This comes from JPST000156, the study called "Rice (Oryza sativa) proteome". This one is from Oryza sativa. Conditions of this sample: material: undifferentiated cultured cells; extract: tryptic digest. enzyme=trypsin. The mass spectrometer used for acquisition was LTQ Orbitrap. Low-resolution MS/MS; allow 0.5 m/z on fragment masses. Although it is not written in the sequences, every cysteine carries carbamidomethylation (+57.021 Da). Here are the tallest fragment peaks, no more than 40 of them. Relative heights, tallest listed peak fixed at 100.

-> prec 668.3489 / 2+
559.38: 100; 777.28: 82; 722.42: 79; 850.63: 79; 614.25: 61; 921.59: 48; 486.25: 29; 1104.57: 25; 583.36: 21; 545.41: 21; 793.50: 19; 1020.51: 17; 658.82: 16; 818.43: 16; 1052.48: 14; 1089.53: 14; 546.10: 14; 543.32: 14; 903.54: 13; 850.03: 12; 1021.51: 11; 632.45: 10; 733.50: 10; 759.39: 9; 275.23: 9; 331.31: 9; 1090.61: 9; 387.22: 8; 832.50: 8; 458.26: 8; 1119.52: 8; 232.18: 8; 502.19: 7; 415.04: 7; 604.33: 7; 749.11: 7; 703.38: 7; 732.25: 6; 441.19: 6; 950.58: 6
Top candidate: AVLMAGAYPMVGR (prob. 99%)
PTMs: none | Molecular formula: C59H98N16O15S2 | Bond coverage: 9 of 12 | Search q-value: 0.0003 | Order taken from the database: A1-V2, P9-M10, G12-R13
Peak assignments:
- y2, 232.18
- y3, 331.31
- a4, 387.22
- b4, 415.04
- a5, 458.26
- b5, 486.25
- b6, 543.32
- y5, 559.38
- y11²⁺, 583.36
- b7, 614.25
- y6, 722.42
- b8-H2O, 759.39
- b8, 777.28
- y7, 793.50
- y8-H2O, 832.50
- y8, 850.63
- y9, 921.59
- y10, 1052.48
- b11, 1104.57